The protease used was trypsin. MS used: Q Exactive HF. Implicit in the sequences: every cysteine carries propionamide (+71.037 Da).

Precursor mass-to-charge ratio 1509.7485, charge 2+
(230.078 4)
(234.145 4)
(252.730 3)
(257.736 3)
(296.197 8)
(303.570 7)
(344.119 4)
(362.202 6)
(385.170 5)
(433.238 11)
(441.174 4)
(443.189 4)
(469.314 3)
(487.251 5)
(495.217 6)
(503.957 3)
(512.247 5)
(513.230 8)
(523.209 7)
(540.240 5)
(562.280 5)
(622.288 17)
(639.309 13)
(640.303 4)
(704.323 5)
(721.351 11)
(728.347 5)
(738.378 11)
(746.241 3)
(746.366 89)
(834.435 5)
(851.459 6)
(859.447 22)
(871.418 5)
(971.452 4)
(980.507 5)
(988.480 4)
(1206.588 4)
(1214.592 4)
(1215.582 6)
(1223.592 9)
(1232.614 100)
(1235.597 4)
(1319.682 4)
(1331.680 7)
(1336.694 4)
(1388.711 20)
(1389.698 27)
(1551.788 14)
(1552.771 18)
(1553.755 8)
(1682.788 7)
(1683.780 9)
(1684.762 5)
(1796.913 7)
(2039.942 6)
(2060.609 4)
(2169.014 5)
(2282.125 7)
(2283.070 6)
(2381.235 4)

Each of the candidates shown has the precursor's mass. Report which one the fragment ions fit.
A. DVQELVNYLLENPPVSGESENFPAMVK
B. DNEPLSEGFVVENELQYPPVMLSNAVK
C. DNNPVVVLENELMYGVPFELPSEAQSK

Choice C, DNNPVVVLENELMYGVPFELPSEAQSK.

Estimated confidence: 0.99
Peak assignments:
- 234.15: y2 +SK
- 362.20: y3 +Q
- 433.24: y4 +A
- 562.28: y5 +E
- 746.37: y7 +PS
- 859.45: y8 +L
- 988.48: y9 +E
- 1232.61: y11 +PF
- 1331.68: y12 +V
- 1388.71: y13 +G
- 1551.79: y14 +Y
- 1682.79: y15 +M
- 230.08: b2 +DN
- 344.12: b3 +N
- 441.17: b4 +P
- 540.24: b5 +V
- 639.31: b6 +V
- 738.38: b7 +V
- 851.46: b8 +L
- 980.51: b9 +E
- 1223.59: b11 +NE
- 1336.69: b12 +L
- 728.35: y7-H2O
- 971.45: y9-NH3
- 1214.59: y11-H2O
- 1215.58: y11-NH3
- 523.21: b5-NH3
- 622.29: b6-NH3
- 721.35: b7-NH3
- 834.44: b8-NH3
- 512.25: a5
- 296.20: internal PVV
- 385.17: internal PSEA
- 487.25: internal PFEL
- 513.23: internal PSEAQ
- 1683.78: y15 iso1